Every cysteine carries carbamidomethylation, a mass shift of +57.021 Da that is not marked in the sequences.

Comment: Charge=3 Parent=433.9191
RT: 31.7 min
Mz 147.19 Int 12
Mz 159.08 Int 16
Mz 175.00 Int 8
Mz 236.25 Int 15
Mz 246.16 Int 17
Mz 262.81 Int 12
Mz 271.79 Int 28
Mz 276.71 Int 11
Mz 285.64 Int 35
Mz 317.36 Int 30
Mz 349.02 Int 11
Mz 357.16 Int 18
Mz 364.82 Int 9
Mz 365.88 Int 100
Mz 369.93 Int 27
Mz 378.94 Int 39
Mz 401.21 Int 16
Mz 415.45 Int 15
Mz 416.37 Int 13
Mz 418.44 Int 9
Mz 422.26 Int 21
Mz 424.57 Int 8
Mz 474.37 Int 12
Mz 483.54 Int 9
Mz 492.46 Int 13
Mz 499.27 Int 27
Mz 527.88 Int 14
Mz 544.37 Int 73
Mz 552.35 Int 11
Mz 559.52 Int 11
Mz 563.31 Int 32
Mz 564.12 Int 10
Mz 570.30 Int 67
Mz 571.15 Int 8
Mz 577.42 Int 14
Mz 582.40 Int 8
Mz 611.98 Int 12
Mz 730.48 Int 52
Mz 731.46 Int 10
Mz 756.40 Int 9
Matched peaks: 147.19 y1 +K, 246.16 y2 +V, 317.36 y3 +A, 544.37 y5 +NL, 730.48 y6 +W, 365.88 y6^2, 401.21 y7^2 +A, 563.31 y10^2 +KPV, 175.00 b2 +SS, 499.27 b5 +KPV, 570.30 b6 +A, 285.64 b6^2, 756.40 b7 +W, 378.94 b7^2, 492.46 b9^2 +NL, 527.88 b10^2 +A, 577.42 b11^2 +V, 552.35 b6-H2O, 276.71 b6-H2O^2, 159.08 immonium W, 571.15 b6 M+1, 731.46 y6 M+1
Interpretation: SSKPVAWNLAVK
Certainty: confident
Modifications: none
Formula: C60H98N16O16
Calculated mass: 1298.7347 Da
Matched intensity: 71%
Bonds covered: 7 of 11
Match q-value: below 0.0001
Order taken from the database: K3-V5, N8-L9

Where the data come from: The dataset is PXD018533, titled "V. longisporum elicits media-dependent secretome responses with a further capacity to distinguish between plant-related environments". Species sampled: Verticillium longisporum. Recorded for this sample: strain: Vl43; material: culture supernatant (exoproteome); medium: simulated xylem medium; time: 4 days in test medium after 4 days pre-culture. The protease used was trypsin. Mass spectrometer LTQ Orbitrap Velos, fragmentation CID. Fragment tolerance: 0.5 m/z.